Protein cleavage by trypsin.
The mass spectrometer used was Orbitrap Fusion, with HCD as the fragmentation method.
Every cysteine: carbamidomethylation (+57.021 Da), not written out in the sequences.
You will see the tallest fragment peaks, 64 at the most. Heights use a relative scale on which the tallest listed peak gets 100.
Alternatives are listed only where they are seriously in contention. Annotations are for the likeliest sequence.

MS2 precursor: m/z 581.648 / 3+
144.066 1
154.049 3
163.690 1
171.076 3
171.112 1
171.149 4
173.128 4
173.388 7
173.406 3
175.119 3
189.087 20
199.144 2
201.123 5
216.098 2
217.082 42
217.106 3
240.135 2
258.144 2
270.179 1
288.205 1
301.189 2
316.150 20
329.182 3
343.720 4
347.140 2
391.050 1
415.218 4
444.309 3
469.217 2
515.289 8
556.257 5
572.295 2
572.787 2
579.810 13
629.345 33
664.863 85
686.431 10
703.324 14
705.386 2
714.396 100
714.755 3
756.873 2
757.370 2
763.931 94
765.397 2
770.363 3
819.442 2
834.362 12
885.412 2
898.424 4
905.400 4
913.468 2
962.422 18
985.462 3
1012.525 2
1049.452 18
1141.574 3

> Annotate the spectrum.
int VA = 171.11; int VV-CO = 171.15; y1 = 175.12; a2 = 189.09; int VV = 199.14; b2 = 217.08; int VVA = 270.18; b3 = 316.15; y5^2 = 343.72; b4 = 415.22; y8^2 = 515.29; y9^2 = 579.81; y10^2 = 629.35; y11^2 = 664.86; y5 = 686.43; y12-H2O^2 = 705.39; y12^2 = 714.40; y13^2 = 763.93; y14-H2O^2 = 819.44; y7-NH3 = 913.47

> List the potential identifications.
* SEVVAVEVEDLEIRR [99%]
Likely interfering peptide: ISGAMFSM[Oxidation]FR, 2+, precursor 581.77. Ions: b2 = 201.12; b3 = 258.14; b4 = 329.18; y4 = 556.26; y5 = 703.32; y6 = 834.36; y7 = 905.40; y8 = 962.42; y9 = 1049.45